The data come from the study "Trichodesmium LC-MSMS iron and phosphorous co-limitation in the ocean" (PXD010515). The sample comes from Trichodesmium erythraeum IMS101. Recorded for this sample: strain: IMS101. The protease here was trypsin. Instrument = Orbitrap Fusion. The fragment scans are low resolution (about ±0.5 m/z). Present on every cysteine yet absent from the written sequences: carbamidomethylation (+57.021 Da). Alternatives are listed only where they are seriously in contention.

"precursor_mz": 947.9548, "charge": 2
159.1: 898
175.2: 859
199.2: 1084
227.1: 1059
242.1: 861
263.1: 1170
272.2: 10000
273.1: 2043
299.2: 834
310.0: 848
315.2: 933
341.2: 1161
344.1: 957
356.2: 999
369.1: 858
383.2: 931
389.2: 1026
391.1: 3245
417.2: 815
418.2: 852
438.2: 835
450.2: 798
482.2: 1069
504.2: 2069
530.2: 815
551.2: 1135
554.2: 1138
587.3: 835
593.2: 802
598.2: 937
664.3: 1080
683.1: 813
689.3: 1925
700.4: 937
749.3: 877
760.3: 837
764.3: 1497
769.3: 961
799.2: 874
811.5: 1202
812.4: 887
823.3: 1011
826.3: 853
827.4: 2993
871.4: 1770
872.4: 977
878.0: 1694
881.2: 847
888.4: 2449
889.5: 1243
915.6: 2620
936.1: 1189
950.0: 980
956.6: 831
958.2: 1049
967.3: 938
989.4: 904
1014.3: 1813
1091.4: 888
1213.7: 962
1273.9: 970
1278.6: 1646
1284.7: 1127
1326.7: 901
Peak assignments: 175.2 is y1+ +R | 272.2 is y2+ +P | 587.3 is y5+ +SLD | 888.4 is y8+ +PFG | 1278.6 is y11+ +FQD | 263.1 is b2+ +DM[+15.9949] | 391.1 is b3+ +Q | 504.2 is b4+ +I | 764.3 is b6+ +IF | 369.1 is y3-H2O+ | 989.4 is b8-H2O+ | 889.5 is y8+ 13C
Hits:
1. DM[+15.9949]QIIFQDPFGSLDPR [high]
Modifications: oxidation on M2
Explained intensity: 32%
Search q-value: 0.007
Protein match: ABC transporter related (Tery_0199, Q119Y6)
Protein's organism: Trichodesmium erythraeum
Neutral mass: 1893.895 Da
Stretches of unproven order: D1-M2, Q7-D8, P9-G11, S12-D14